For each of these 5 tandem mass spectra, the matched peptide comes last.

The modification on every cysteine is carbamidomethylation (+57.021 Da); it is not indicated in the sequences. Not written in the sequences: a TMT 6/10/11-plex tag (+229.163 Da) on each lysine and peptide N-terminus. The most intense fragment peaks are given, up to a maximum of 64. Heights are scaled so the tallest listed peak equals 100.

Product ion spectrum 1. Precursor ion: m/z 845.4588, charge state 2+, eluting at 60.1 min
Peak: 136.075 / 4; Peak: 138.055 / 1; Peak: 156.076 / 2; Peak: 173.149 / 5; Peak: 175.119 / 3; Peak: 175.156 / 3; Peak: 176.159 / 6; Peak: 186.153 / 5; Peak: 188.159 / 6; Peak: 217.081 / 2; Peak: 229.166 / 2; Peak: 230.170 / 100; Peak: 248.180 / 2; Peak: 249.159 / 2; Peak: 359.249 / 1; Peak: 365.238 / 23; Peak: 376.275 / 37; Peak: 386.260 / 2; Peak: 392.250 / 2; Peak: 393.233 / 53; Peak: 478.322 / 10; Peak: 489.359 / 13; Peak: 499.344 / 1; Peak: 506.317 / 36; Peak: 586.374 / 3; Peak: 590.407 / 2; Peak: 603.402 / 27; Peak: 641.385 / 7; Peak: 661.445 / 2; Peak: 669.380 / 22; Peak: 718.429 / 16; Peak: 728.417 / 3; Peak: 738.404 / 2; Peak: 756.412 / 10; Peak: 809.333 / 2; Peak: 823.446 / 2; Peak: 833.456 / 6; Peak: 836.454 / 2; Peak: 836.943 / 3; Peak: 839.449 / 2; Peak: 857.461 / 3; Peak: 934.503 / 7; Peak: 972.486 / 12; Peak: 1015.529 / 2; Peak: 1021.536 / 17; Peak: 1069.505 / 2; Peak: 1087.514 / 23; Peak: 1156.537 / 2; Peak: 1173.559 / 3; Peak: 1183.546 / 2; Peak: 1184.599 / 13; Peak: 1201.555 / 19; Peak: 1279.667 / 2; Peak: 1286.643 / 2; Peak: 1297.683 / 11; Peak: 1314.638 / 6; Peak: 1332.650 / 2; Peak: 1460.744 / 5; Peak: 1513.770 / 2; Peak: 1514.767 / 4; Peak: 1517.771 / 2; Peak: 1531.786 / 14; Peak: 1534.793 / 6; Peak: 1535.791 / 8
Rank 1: YLYSTDDNIK (0.99)
Labelled peaks:
Peak: 136.075 / 4 = Y immonium; Peak: 138.055 / 1 = unknown; Peak: 156.076 / 2 = unknown; Peak: 173.149 / 5 = unknown; Peak: 175.119 / 3 = unknown; Peak: 175.156 / 3 = unknown; Peak: 176.159 / 6 = unknown; Peak: 186.153 / 5 = unknown; Peak: 188.159 / 6 = unknown; Peak: 217.081 / 2 = int. TD; Peak: 229.166 / 2 = unknown; Peak: 230.170 / 100 = intact tag; Peak: 248.180 / 2 = unknown; Peak: 249.159 / 2 = unknown; Peak: 359.249 / 1 = y1-NH3+; Peak: 365.238 / 23 = a1+; Peak: 376.275 / 37 = y1+; Peak: 386.260 / 2 = unknown; Peak: 392.250 / 2 = unknown; Peak: 393.233 / 53 = b1+; Peak: 478.322 / 10 = a2+; Peak: 489.359 / 13 = y2+; Peak: 499.344 / 1 = unknown; Peak: 506.317 / 36 = b2+; Peak: 586.374 / 3 = y3-NH3+; Peak: 590.407 / 2 = unknown; Peak: 603.402 / 27 = y3+; Peak: 641.385 / 7 = a3+; Peak: 661.445 / 2 = unknown; Peak: 669.380 / 22 = b3+; Peak: 718.429 / 16 = y4+; Peak: 728.417 / 3 = a4+; Peak: 738.404 / 2 = b4-H2O+; Peak: 756.412 / 10 = b4+; Peak: 809.333 / 2 = unknown; Peak: 823.446 / 2 = unknown; Peak: 833.456 / 6 = y5+; Peak: 836.454 / 2 = p-H2O++; Peak: 836.943 / 3 = p-NH3++; Peak: 839.449 / 2 = b5-H2O+; Peak: 857.461 / 3 = b5+; Peak: 934.503 / 7 = y6+; Peak: 972.486 / 12 = b6+; Peak: 1015.529 / 2 = unknown; Peak: 1021.536 / 17 = y7+; Peak: 1069.505 / 2 = b7-H2O+; Peak: 1087.514 / 23 = b7+; Peak: 1156.537 / 2 = unknown; Peak: 1173.559 / 3 = a8+; Peak: 1183.546 / 2 = b8-H2O+; Peak: 1184.599 / 13 = y8+; Peak: 1201.555 / 19 = b8+; Peak: 1279.667 / 2 = y9-H2O+; Peak: 1286.643 / 2 = a9+; Peak: 1297.683 / 11 = y9+; Peak: 1314.638 / 6 = b9+; Peak: 1332.650 / 2 = unknown; Peak: 1460.744 / 5 = unknown; Peak: 1513.770 / 2 = unknown; Peak: 1514.767 / 4 = unknown; Peak: 1517.771 / 2 = unknown; Peak: 1531.786 / 14 = unknown; Peak: 1534.793 / 6 = unknown; Peak: 1535.791 / 8 = unknown

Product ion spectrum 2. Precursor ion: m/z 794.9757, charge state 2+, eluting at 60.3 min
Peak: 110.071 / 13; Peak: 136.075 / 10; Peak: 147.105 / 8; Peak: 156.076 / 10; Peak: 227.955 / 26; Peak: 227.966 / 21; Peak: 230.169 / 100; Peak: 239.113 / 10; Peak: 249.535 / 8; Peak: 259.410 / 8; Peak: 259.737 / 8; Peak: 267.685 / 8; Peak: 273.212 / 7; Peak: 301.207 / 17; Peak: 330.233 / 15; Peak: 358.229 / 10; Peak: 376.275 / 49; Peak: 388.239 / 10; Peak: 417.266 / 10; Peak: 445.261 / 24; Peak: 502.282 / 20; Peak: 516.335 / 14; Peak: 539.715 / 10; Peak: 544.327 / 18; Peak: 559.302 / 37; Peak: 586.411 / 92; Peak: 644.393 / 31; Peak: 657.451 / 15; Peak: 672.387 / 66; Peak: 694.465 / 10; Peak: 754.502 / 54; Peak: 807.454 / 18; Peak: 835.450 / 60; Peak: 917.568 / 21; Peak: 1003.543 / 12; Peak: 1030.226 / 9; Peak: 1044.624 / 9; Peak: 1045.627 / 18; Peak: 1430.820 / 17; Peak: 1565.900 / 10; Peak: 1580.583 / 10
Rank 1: ASNGLYPAPLK (0.99)
Labelled peaks:
Peak: 110.071 / 13 = unknown; Peak: 136.075 / 10 = Y immonium; Peak: 147.105 / 8 = unknown; Peak: 156.076 / 10 = unknown; Peak: 227.955 / 26 = unknown; Peak: 227.966 / 21 = unknown; Peak: 230.169 / 100 = intact tag; Peak: 239.113 / 10 = unknown; Peak: 249.535 / 8 = unknown; Peak: 259.410 / 8 = unknown; Peak: 259.737 / 8 = unknown; Peak: 267.685 / 8 = unknown; Peak: 273.212 / 7 = a1+; Peak: 301.207 / 17 = b1+; Peak: 330.233 / 15 = unknown; Peak: 358.229 / 10 = unknown; Peak: 376.275 / 49 = y1+; Peak: 388.239 / 10 = b2+; Peak: 417.266 / 10 = unknown; Peak: 445.261 / 24 = unknown; Peak: 502.282 / 20 = b3+; Peak: 516.335 / 14 = unknown; Peak: 539.715 / 10 = unknown; Peak: 544.327 / 18 = unknown; Peak: 559.302 / 37 = b4+; Peak: 586.411 / 92 = y3+; Peak: 644.393 / 31 = a5+; Peak: 657.451 / 15 = y4+; Peak: 672.387 / 66 = b5+; Peak: 694.465 / 10 = unknown; Peak: 754.502 / 54 = y5+; Peak: 807.454 / 18 = a6+; Peak: 835.450 / 60 = b6+; Peak: 917.568 / 21 = y6+; Peak: 1003.543 / 12 = b8+; Peak: 1030.226 / 9 = unknown; Peak: 1044.624 / 9 = unknown; Peak: 1045.627 / 18 = unknown; Peak: 1430.820 / 17 = unknown; Peak: 1565.900 / 10 = unknown; Peak: 1580.583 / 10 = unknown

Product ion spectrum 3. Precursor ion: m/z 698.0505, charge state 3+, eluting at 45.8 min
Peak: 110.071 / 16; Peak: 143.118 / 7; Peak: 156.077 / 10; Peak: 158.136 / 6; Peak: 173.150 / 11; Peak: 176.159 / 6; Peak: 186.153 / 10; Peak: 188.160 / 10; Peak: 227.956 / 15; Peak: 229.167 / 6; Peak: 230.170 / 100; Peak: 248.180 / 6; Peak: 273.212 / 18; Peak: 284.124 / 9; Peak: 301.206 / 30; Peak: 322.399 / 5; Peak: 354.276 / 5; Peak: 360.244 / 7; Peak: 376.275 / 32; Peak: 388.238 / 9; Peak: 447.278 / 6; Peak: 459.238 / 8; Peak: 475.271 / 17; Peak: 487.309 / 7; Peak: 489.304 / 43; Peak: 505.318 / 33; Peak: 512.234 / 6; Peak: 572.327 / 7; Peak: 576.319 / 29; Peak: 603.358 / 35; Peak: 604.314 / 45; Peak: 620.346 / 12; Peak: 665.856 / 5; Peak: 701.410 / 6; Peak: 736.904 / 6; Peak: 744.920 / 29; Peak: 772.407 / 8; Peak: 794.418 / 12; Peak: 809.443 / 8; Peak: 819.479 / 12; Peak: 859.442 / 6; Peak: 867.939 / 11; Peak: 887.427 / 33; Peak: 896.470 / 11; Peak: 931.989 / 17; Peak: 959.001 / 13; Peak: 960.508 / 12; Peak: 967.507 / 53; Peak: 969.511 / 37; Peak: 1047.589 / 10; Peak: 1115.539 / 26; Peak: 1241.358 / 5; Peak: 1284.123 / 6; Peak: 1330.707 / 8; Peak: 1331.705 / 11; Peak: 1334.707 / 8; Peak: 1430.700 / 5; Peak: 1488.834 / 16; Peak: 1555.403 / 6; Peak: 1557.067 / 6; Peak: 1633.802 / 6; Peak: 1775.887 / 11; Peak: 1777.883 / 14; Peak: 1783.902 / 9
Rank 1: ASSEPADLDKDEK (0.99)
Labelled peaks:
Peak: 110.071 / 16 = unknown; Peak: 143.118 / 7 = unknown; Peak: 156.077 / 10 = unknown; Peak: 158.136 / 6 = unknown; Peak: 173.150 / 11 = unknown; Peak: 176.159 / 6 = unknown; Peak: 186.153 / 10 = unknown; Peak: 188.160 / 10 = unknown; Peak: 227.956 / 15 = unknown; Peak: 229.167 / 6 = unknown; Peak: 230.170 / 100 = intact tag; Peak: 248.180 / 6 = unknown; Peak: 273.212 / 18 = a1+; Peak: 284.124 / 9 = int. PAD; Peak: 301.206 / 30 = b1+; Peak: 322.399 / 5 = unknown; Peak: 354.276 / 5 = unknown; Peak: 360.244 / 7 = a2+; Peak: 376.275 / 32 = y1+; Peak: 388.238 / 9 = b2+; Peak: 447.278 / 6 = a3+; Peak: 459.238 / 8 = unknown; Peak: 475.271 / 17 = b3+; Peak: 487.309 / 7 = y2-H2O+; Peak: 489.304 / 43 = y4++; Peak: 505.318 / 33 = y2+; Peak: 512.234 / 6 = int. PADLD; Peak: 572.327 / 7 = unknown; Peak: 576.319 / 29 = a4+; Peak: 603.358 / 35 = y6++; Peak: 604.314 / 45 = b4+; Peak: 620.346 / 12 = y3+; Peak: 665.856 / 5 = unknown; Peak: 701.410 / 6 = unknown; Peak: 736.904 / 6 = b10++; Peak: 744.920 / 29 = y9++; Peak: 772.407 / 8 = b6+; Peak: 794.418 / 12 = b11++; Peak: 809.443 / 8 = y10++; Peak: 819.479 / 12 = unknown; Peak: 859.442 / 6 = unknown; Peak: 867.939 / 11 = unknown; Peak: 887.427 / 33 = b7+; Peak: 896.470 / 11 = y12++; Peak: 931.989 / 17 = unknown; Peak: 959.001 / 13 = unknown; Peak: 960.508 / 12 = unknown; Peak: 967.507 / 53 = unknown; Peak: 969.511 / 37 = unknown; Peak: 1047.589 / 10 = unknown; Peak: 1115.539 / 26 = b9+; Peak: 1241.358 / 5 = unknown; Peak: 1284.123 / 6 = unknown; Peak: 1330.707 / 8 = unknown; Peak: 1331.705 / 11 = unknown; Peak: 1334.707 / 8 = unknown; Peak: 1430.700 / 5 = unknown; Peak: 1488.834 / 16 = y9+; Peak: 1555.403 / 6 = unknown; Peak: 1557.067 / 6 = unknown; Peak: 1633.802 / 6 = unknown; Peak: 1775.887 / 11 = unknown; Peak: 1777.883 / 14 = unknown; Peak: 1783.902 / 9 = unknown

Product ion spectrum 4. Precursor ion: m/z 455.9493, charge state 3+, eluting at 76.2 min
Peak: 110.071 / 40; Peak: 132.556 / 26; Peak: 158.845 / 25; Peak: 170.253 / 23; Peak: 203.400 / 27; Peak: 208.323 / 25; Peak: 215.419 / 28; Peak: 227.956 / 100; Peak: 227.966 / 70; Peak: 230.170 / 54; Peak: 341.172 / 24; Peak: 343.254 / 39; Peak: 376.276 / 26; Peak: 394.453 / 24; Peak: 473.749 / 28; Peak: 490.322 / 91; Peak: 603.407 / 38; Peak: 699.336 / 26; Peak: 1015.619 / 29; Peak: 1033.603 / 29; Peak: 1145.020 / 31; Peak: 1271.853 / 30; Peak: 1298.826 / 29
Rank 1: LFIICNK (0.90)
Labelled peaks:
Peak: 110.071 / 40 = unknown; Peak: 132.556 / 26 = unknown; Peak: 158.845 / 25 = unknown; Peak: 170.253 / 23 = unknown; Peak: 203.400 / 27 = unknown; Peak: 208.323 / 25 = unknown; Peak: 215.419 / 28 = unknown; Peak: 227.956 / 100 = unknown; Peak: 227.966 / 70 = unknown; Peak: 230.170 / 54 = intact tag; Peak: 341.172 / 24 = unknown; Peak: 343.254 / 39 = b1+; Peak: 376.276 / 26 = y1+; Peak: 394.453 / 24 = unknown; Peak: 473.749 / 28 = unknown; Peak: 490.322 / 91 = b2+; Peak: 603.407 / 38 = b3+; Peak: 699.336 / 26 = unknown; Peak: 1015.619 / 29 = unknown; Peak: 1033.603 / 29 = unknown; Peak: 1145.020 / 31 = unknown; Peak: 1271.853 / 30 = unknown; Peak: 1298.826 / 29 = unknown

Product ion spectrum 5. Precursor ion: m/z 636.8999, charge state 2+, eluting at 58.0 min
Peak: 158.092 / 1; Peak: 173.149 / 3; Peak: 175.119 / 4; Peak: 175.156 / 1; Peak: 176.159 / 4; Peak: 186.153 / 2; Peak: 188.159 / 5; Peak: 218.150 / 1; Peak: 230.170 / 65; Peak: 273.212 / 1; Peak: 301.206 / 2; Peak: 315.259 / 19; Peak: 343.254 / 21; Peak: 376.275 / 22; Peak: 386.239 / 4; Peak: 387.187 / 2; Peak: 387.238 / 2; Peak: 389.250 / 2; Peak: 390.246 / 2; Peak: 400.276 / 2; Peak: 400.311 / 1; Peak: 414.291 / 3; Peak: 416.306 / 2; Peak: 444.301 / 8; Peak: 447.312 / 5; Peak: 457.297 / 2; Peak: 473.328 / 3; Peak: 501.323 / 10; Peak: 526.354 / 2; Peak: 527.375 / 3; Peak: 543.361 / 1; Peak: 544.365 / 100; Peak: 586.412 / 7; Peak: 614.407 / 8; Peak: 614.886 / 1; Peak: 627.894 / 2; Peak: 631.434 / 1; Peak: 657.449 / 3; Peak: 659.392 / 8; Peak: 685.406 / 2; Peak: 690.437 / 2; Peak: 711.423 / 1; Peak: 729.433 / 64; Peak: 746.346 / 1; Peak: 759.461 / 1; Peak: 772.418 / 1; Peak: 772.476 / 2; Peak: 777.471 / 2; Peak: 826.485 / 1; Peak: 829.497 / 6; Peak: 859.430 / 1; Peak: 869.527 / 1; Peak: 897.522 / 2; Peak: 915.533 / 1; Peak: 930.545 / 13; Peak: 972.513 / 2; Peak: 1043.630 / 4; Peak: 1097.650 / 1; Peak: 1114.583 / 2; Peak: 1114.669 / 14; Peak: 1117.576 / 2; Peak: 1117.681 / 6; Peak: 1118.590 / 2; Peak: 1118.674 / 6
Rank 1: ITGLDPAK (0.99)
Labelled peaks:
Peak: 158.092 / 1 = unknown; Peak: 173.149 / 3 = unknown; Peak: 175.119 / 4 = unknown; Peak: 175.156 / 1 = unknown; Peak: 176.159 / 4 = unknown; Peak: 186.153 / 2 = unknown; Peak: 188.159 / 5 = unknown; Peak: 218.150 / 1 = unknown; Peak: 230.170 / 65 = intact tag; Peak: 273.212 / 1 = unknown; Peak: 301.206 / 2 = unknown; Peak: 315.259 / 19 = a1+; Peak: 343.254 / 21 = b1+; Peak: 376.275 / 22 = y1+; Peak: 386.239 / 4 = unknown; Peak: 387.187 / 2 = int. TGLD; Peak: 387.238 / 2 = unknown; Peak: 389.250 / 2 = unknown; Peak: 390.246 / 2 = unknown; Peak: 400.276 / 2 = unknown; Peak: 400.311 / 1 = unknown; Peak: 414.291 / 3 = unknown; Peak: 416.306 / 2 = a2+; Peak: 444.301 / 8 = b2+; Peak: 447.312 / 5 = y2+; Peak: 457.297 / 2 = unknown; Peak: 473.328 / 3 = a3+; Peak: 501.323 / 10 = b3+; Peak: 526.354 / 2 = y3-H2O+; Peak: 527.375 / 3 = unknown; Peak: 543.361 / 1 = unknown; Peak: 544.365 / 100 = y3+; Peak: 586.412 / 7 = a4+; Peak: 614.407 / 8 = b4+; Peak: 614.886 / 1 = unknown; Peak: 627.894 / 2 = p-H2O++; Peak: 631.434 / 1 = unknown; Peak: 657.449 / 3 = unknown; Peak: 659.392 / 8 = y4+; Peak: 685.406 / 2 = unknown; Peak: 690.437 / 2 = unknown; Peak: 711.423 / 1 = b5-H2O+; Peak: 729.433 / 64 = b5+; Peak: 746.346 / 1 = unknown; Peak: 759.461 / 1 = unknown; Peak: 772.418 / 1 = unknown; Peak: 772.476 / 2 = y5+; Peak: 777.471 / 2 = unknown; Peak: 826.485 / 1 = b6+; Peak: 829.497 / 6 = y6+; Peak: 859.430 / 1 = unknown; Peak: 869.527 / 1 = a7+; Peak: 897.522 / 2 = b7+; Peak: 915.533 / 1 = unknown; Peak: 930.545 / 13 = y7+; Peak: 972.513 / 2 = unknown; Peak: 1043.630 / 4 = unknown; Peak: 1097.650 / 1 = unknown; Peak: 1114.583 / 2 = unknown; Peak: 1114.669 / 14 = unknown; Peak: 1117.576 / 2 = unknown; Peak: 1117.681 / 6 = unknown; Peak: 1118.590 / 2 = unknown; Peak: 1118.674 / 6 = unknown

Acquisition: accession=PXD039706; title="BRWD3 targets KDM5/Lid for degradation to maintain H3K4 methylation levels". The sample analysed here came from Drosophila melanogaster. Recorded for this sample: material: embryos; time: 18-24 h after egg laying; extract: anti-HA immunoprecipitation; mixed conditions: BRWD3-HA IP and Oregon-R control IP, 3 replicates each. The sample was digested using trypsin. Instrument used: Orbitrap Fusion. Fragmentation used: HCD.